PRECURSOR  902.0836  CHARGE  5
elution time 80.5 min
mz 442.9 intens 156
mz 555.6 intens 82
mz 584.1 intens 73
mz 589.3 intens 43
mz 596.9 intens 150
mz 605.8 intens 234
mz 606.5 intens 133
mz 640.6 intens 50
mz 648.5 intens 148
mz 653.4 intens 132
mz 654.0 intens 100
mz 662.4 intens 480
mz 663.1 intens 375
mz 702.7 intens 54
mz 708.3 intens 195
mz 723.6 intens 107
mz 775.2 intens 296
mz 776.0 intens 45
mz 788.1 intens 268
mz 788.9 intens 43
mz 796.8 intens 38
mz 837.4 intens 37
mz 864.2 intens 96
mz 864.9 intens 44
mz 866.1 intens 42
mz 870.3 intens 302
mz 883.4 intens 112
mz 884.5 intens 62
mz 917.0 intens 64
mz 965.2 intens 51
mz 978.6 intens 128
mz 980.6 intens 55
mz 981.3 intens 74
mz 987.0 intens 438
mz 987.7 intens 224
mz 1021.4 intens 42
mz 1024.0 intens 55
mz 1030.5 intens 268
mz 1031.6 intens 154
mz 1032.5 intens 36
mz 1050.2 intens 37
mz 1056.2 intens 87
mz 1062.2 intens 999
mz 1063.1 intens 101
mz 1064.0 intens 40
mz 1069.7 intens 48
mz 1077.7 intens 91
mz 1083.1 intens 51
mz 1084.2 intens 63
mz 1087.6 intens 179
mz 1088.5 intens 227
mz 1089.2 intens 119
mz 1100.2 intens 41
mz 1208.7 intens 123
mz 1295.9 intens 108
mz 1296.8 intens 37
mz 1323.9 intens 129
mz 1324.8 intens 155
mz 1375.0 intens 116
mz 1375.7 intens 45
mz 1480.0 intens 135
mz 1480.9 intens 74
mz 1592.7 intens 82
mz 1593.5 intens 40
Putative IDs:
1. [TMTpro]-FK[TMTpro]PQTIPQPLTGPGQADK[TMTpro]DEGSRDPSQEAGTQGR, strong
Modified residues: a TMTpro tag on the N-terminus, a TMTpro tag on K2 and a TMTpro tag on K18 | Molecular formula: C175[13C]21H316N50[15N]6O64 | Error: +2.1 ppm | Intensity explained: 43% | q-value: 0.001 | Source protein: Opioid growth factor receptor (Ogfr, Q9QXY4) | Residues: 285-318 | Species: Rattus norvegicus | Precursor neutral mass: 4505.382 Da | Stretches of unproven order: F1-K2, P3-Q4, P7-Q8, P9-L10, P13-Q15, A16-D17, K18-D19, G21-D24, P25-E28, A29-R34
Assigned peaks: [(662.4, "b6^2"), (987.0, "y26^3"), (775.2, "b8^2"), (1030.5, "y10"), (788.1, "y15^2"), (605.8, "b5^2"), (708.3, "y17^3"), (442.9, "b2^2"), (1031.6, "y10+i"), (1480.0, "y26^2"), (1323.9, "b6 or y23^2"), (978.6, "b19^3"), (1375.0, "y24^2"), (883.4, "y23^3"), (1295.9, "y22^2 or a6"), (723.6, "y14^2"), (864.2, "y22^3"), (1592.7, "y28^2"), (555.6, "b4^2"), (917.0, "y24^3"), (589.3, "y6"), (1100.2, "b15^2")]

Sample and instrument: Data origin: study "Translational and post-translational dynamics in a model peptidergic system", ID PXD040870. The origin of the sample is Rattus norvegicus. Sample details: strain: Sprague Dawley; material: supraoptic nucleus (neuronal cell bodies); group: treatments mixed within TMT plex: control and 48 h water deprivation; fraction: 13. The protease here was trypsin. These are CID spectra acquired on Orbitrap Fusion Lumos. Fragment tolerance: 0.5 m/z.